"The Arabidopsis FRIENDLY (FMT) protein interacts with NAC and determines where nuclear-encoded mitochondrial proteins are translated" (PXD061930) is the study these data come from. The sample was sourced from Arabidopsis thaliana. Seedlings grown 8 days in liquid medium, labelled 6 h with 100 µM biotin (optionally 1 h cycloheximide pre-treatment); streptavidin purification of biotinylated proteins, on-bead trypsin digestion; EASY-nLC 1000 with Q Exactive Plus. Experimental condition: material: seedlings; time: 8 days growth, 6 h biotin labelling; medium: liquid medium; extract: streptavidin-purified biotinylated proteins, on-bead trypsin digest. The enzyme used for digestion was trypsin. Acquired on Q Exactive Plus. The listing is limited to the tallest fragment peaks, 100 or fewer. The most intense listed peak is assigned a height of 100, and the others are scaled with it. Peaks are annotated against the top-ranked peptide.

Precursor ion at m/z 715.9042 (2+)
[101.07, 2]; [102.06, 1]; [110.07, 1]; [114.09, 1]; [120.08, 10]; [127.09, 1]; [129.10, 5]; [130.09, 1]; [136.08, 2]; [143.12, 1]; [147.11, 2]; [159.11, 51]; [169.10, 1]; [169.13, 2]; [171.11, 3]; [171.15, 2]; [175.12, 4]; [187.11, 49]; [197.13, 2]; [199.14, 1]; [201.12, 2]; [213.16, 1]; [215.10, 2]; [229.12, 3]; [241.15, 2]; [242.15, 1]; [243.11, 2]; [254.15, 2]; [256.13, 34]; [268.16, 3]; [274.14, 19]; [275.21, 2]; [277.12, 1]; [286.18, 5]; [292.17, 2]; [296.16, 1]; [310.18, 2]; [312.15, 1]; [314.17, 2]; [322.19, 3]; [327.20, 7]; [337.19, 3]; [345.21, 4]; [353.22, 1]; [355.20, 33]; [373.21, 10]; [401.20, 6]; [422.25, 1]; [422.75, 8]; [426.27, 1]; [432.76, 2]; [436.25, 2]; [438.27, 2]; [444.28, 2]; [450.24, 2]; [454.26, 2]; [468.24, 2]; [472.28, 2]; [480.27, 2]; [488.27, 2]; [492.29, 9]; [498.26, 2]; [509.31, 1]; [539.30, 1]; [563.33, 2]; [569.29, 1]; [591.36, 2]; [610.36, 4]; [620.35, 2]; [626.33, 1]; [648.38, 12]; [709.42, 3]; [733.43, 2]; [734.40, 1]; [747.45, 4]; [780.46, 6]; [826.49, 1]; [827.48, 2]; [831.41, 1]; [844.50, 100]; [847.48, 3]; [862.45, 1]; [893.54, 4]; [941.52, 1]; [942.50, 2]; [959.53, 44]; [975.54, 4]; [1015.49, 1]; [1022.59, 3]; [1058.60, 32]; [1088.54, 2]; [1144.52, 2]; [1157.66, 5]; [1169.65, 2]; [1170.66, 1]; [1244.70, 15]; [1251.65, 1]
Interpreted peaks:
| m/z | ion |
|---|---|
| 175.12 | y1 |
| 322.19 | y2 |
| 492.29 | y4 |
| 591.36 | y5 |
| 648.38 | y6 |
| 747.45 | y7 |
| 844.50 | y8 |
| 422.75 | y8++ |
| 959.53 | y9 |
| 480.27 | y9++ |
| 1058.60 | y10 |
| 1157.66 | y11 |
| 1244.70 | y12 |
| 187.11 | b2 |
| 274.14 | b3 |
| 373.21 | b4 |
| 472.28 | b5 |
| 827.48 | y8-NH3 |
| 941.52 | y9-H2O |
| 942.50 | y9-NH3 |
| 169.10 | b2-H2O |
| 256.13 | b3-H2O |
| 355.20 | b4-H2O |
| 454.26 | b5-H2O |
| 569.29 | b6-H2O |
| 159.11 | a2 |
| 345.21 | a4 |
| 444.28 | a5 |
| 169.13 | internal PV-CO |
| 171.15 | internal VV-CO |
| 197.13 | internal PV |
| 199.14 | internal VV |
| 215.10 | internal VD |
| 254.15 | internal PVG |
| 268.16 | internal VSV-H2O |
| 286.18 | internal VSV |
| 312.15 | internal VDP |
| 314.17 | internal VVD |
| 327.20 | internal GVGI |
| 353.22 | internal PVGV |
| 401.20 | internal SVVD |
| 120.08 | imm(F) |
Potential peptides:
#1 SVSVVDPVGVGIFR	99%
Neutral mass: 1429.794 Da | Residues the ladder does not order: S1-V2, G11-I12
Apparently also in the isolation window: LGAAHLGLNQFELAVTAYKK (3+), giving y1 147.11, b2 171.11, b3 242.15, y2 275.21, y3 438.27, b5 450.24, y4 509.31, b6 563.33, y5 610.36, b7 620.35, y6 709.42, b8 733.43, y7 780.46, b9 847.48, y8 893.54, b10 975.54, y9 1022.59, y10 1169.65, b12 1251.65